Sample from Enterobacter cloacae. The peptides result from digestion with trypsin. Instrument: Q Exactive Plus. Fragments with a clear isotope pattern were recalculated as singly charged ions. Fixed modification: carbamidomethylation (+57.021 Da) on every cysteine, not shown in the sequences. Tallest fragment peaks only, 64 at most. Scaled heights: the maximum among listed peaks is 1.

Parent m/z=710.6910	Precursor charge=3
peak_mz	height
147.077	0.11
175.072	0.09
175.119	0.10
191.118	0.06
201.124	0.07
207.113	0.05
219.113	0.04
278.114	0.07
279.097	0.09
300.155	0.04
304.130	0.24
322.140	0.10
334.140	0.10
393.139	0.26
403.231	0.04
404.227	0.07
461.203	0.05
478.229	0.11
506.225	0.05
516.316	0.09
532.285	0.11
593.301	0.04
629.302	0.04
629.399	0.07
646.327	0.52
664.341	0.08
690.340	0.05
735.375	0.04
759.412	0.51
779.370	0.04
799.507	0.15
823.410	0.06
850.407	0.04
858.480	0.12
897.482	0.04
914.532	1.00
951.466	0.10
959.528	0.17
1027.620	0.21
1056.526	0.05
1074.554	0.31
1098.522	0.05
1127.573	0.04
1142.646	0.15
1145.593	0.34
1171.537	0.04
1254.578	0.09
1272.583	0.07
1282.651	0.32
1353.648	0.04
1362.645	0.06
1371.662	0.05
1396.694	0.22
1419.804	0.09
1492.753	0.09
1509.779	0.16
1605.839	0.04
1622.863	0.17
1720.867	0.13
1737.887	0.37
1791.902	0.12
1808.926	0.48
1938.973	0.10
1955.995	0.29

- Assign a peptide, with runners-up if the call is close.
  SSFADILNHADTVINQQTR - 0.99

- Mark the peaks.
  [(175.119, "y_1"), (404.227, "y_3"), (532.285, "y_4"), (646.327, "y_5"), (759.412, "y_6"), (858.480, "y_7"), (959.528, "y_8"), (1074.554, "y_9"), (1145.593, "y_10"), (1282.651, "y_11"), (1396.694, "y_12"), (1509.779, "y_13"), (1622.863, "y_14"), (1737.887, "y_15"), (1808.926, "y_16"), (1955.995, "y_17"), (175.072, "b_2"), (322.140, "b_3"), (1171.537, "b_11"), (1272.583, "b_12"), (1371.662, "b_13"), (629.302, "y_5-NH3"), (1127.573, "y_10-H2O"), (690.340, "y_12-NH3(2+)"), (1492.753, "y_13-NH3"), (1605.839, "y_14-NH3"), (1720.867, "y_15-NH3"), (1791.902, "y_16-NH3"), (1938.973, "y_17-NH3"), (304.130, "b_3-H2O"), (1254.578, "b_12-H2O"), (1353.648, "b_13-H2O"), (147.077, "a_2"), (191.118, "internal FA-CO"), (201.124, "internal TV"), (219.113, "internal FA"), (300.155, "internal ADI"), (334.140, "internal FAD")]